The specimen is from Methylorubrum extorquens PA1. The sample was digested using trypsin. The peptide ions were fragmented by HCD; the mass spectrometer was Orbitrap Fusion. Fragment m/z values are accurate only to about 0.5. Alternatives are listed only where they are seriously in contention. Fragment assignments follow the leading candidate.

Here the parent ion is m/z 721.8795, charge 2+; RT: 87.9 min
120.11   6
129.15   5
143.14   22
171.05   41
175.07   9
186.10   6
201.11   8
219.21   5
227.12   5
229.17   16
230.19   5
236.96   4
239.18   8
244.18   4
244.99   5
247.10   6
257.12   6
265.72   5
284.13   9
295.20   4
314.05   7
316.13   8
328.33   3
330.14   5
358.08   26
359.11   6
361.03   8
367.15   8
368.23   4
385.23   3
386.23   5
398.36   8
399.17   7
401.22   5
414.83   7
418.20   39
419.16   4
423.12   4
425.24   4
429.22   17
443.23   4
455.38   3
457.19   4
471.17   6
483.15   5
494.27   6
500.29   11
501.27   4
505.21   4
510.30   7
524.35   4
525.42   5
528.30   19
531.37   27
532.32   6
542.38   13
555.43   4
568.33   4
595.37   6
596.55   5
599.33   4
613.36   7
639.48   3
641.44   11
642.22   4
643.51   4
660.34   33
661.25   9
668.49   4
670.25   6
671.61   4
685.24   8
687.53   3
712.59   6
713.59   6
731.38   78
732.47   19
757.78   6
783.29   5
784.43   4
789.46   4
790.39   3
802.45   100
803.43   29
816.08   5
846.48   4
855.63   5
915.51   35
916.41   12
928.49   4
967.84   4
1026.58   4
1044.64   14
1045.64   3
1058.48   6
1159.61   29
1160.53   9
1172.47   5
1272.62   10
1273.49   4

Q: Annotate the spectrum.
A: 175.07 is y1 +R, 418.20 is y4 +GGE, 531.37 is y5 +L, 660.34 is y6 +E, 731.38 is y7 +A, 802.45 is y8 +A, 915.51 is y9 +L, 1044.64 is y10 +E, 1159.61 is y11 +D, 1272.62 is y12 +L, 171.05 is b2 +AV, 284.13 is b3 +L, 528.30 is b5 +DE, 641.44 is b6 +L, 401.22 is y4-NH3, 1026.58 is y10-H2O, 510.30 is b5-H2O, 143.14 is a2, 500.29 is a5, 613.36 is a6, 419.16 is y4 13C, 532.32 is y5 13C, 661.25 is y6 13C, 732.47 is y7 13C, 803.43 is y8 13C, 916.41 is y9 13C, 1045.64 is y10 13C, 1160.53 is y11 13C, 1273.49 is y12 13C

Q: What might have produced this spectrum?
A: AVLDELAAELGGER (very strong, 99%)

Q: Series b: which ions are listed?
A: b2, b3, b5 and b6.